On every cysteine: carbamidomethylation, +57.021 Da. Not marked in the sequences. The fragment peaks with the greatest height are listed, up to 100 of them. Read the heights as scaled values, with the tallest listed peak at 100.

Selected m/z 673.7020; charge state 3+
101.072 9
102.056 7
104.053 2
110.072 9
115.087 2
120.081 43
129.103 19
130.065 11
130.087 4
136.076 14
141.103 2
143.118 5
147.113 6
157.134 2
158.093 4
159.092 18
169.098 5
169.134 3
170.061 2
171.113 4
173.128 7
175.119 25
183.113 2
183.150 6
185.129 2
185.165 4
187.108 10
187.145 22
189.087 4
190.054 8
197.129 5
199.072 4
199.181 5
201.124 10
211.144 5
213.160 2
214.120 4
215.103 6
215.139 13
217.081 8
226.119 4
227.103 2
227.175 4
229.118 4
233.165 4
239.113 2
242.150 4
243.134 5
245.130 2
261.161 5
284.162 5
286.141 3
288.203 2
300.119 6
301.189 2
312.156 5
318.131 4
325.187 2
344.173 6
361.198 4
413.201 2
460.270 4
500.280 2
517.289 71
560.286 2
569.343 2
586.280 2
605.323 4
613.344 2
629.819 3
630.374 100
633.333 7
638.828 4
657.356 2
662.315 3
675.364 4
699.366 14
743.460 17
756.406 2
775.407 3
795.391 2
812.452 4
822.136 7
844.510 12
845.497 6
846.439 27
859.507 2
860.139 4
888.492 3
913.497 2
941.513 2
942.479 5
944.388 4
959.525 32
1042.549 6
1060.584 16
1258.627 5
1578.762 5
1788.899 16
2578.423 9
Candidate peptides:
- VNDKELFLTDTIIGVWR - very strong
Formula: C93H147N23O27; Precursor error: +0.2 ppm; Explained intensity: 65%; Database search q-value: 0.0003; Residues whose order the peaks leave open: V1-N2, D3-E5
What each peak is: {"175.119": "y1", "361.198": "y2", "460.270": "y3", "517.289": "y4", "630.374": "y5", "743.460": "y6", "844.510": "y7", "214.120": "b2", "586.280": "b5", "699.366": "b6", "846.439": "b7", "959.525": "b8", "1060.584": "b9", "638.828": "b11++", "158.093": "y1-NH3", "344.173": "y2-NH3", "613.344": "y5-NH3", "941.513": "b8-H2O", "1042.549": "b9-H2O", "1258.627": "b11-H2O", "629.819": "b11-H2O++", "143.118": "int IG-CO", "171.113": "int IG", "187.145": "int LT-CO", "189.087": "int TD-CO", "197.129": "int LT-H2O", "199.072": "int TD-H2O", "199.181": "int II-CO", "215.139": "int LT", "217.081": "int TD", "227.175": "int II", "233.165": "int LF-CO", "243.134": "int EL", "261.161": "int LF", "300.119": "int TDT-H2O", "318.131": "int TDT", "102.056": "immonium E", "120.081": "immonium F", "159.092": "immonium W"}

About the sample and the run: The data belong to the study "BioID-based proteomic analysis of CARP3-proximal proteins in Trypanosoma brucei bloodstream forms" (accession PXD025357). Species: Trypanosoma brucei. Sample conditions: material: cells; time: bloodstream form. The peptides result from digestion with trypsin. For these measurements the instrument was Q Exactive. Fragment peaks have been charge-reduced to 1+ wherever their charge could be determined.